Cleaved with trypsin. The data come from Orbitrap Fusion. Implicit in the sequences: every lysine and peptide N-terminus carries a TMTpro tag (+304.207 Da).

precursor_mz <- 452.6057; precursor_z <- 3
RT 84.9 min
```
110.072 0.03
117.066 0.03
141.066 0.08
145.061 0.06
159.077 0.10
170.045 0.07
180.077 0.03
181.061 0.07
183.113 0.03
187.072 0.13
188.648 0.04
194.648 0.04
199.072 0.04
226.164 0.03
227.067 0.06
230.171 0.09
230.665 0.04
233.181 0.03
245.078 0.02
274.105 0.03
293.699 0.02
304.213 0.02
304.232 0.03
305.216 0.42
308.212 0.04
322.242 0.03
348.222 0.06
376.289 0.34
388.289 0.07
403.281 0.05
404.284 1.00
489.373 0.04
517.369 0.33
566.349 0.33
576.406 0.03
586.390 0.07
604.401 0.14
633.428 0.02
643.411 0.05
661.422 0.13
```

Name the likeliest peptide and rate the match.
1) VLSGEDK (confident)

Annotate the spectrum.
mz,ion
404.284,b1
305.216,tag ion
376.289,a1
517.369,b2
566.349,y2
604.401,b3
187.072,GE internal
661.422,b4
159.077,GE-CO internal
586.390,b3-H2O
227.067,ED-H2O internal
145.061,SG internal
643.411,b4-H2O
489.373,a2
274.105,SGE internal
117.066,SG-CO internal
226.164,y1^2+
576.406,a3
633.428,a4
245.078,ED internal

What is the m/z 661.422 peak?
m/z 661.422 is due to b4, that is, the first 4 residues (VLSG), charge 1+.

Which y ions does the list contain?
y1 and y2.

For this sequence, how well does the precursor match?
m/z (calc) = 452.6057; error = 0.0 ppm.

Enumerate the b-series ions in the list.
b1, b2, b3 and b4.